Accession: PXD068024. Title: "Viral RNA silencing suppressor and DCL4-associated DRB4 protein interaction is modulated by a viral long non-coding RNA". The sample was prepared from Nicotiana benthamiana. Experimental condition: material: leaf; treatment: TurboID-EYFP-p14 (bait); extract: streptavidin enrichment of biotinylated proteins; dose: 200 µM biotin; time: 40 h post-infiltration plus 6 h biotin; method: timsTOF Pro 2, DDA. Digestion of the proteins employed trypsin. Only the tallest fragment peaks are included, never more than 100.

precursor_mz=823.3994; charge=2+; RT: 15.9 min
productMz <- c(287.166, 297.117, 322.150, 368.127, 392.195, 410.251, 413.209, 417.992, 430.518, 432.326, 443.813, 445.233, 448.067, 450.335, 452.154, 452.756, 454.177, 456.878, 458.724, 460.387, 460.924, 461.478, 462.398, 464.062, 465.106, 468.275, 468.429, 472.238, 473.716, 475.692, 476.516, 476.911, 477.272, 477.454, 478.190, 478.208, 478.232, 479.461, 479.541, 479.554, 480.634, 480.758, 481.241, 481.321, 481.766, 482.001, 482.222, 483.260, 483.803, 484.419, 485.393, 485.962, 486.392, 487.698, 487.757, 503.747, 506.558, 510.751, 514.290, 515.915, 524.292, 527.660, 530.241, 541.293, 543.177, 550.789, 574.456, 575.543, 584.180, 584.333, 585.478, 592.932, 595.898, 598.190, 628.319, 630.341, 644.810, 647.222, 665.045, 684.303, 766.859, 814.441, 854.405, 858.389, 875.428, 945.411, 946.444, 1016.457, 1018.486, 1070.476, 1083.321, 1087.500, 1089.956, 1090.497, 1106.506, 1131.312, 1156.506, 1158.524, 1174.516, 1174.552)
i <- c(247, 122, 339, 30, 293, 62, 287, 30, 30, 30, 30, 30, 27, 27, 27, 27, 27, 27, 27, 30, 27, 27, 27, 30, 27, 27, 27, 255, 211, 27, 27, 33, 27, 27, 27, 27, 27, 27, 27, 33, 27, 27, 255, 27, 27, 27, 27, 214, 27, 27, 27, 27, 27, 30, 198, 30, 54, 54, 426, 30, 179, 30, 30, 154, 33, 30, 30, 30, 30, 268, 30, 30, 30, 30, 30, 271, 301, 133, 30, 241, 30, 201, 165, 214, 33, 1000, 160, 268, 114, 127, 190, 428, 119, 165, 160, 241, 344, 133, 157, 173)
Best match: LSSALSAASSAC(cam)DHIR
Certainty: highly likely, 90%
Alternatives: none in contention
Molecular formula: C66H112N22O25S | Calculated monoisotopic mass: 1644.7890 Da | Error: -2.9 ppm | Intensity explained: 30% | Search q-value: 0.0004 | Residues the ladder does not order: S2-L5, S10-C12, D13-R16
Assigned peaks:
b6-H2O: 541.293
b7: 630.341
y15^2: 766.859
y7: 858.389
y8: 945.411
y9: 1016.457
y10-NH3: 1070.476
y10: 1087.500
b12: 1106.506
y11-H2O: 1156.506
y11: 1174.516